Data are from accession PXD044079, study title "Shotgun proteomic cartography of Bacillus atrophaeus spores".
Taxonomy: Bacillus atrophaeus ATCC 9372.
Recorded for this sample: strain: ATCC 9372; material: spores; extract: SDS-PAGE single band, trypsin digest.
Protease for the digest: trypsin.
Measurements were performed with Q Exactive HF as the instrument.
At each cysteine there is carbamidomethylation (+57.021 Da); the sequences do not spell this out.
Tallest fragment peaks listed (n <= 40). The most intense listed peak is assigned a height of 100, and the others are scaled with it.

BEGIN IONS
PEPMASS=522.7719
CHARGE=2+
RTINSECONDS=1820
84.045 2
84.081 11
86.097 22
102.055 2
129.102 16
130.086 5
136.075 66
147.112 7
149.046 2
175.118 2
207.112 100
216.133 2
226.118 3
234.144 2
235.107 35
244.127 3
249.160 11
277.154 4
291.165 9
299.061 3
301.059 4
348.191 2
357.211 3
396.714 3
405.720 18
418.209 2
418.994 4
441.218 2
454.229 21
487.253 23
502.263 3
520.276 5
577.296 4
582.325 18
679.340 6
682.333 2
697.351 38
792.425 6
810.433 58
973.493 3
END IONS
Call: AYLDKYGSK
Probability correct: 0.99
Mods: none
Chemical formula: C48H73N11O15
Monoisotopic mass: 1043.5288 Da
Precursor mass error: +0.5 ppm
Intensity explained: 93%
Protein's organism: Bacillus atrophaeus
Peaks accounted for: 84.081 [K-NH3 immonium], 86.097 [L/I immonium], 129.102 [y1-H2O], 130.086 [y1-NH3], 136.075 [Y immonium], 147.112 [y1], 207.112 [a2], 216.133 [y2-H2O], 234.144 [y2], 235.107 [b2], 244.127 [int. DK], 249.160 [int. YL-CO], 277.154 [int. YL], 291.165 [y3], 348.191 [b3], 357.211 [int. LDK], 396.714 [y7-H2O²⁺], 405.720 [y7²⁺], 454.229 [y4], 487.253 [y8²⁺], 520.276 [int. YLDK], 582.325 [y5], 679.340 [y6-H2O], 697.351 [y6], 792.425 [y7-H2O], 810.433 [y7], 973.493 [y8]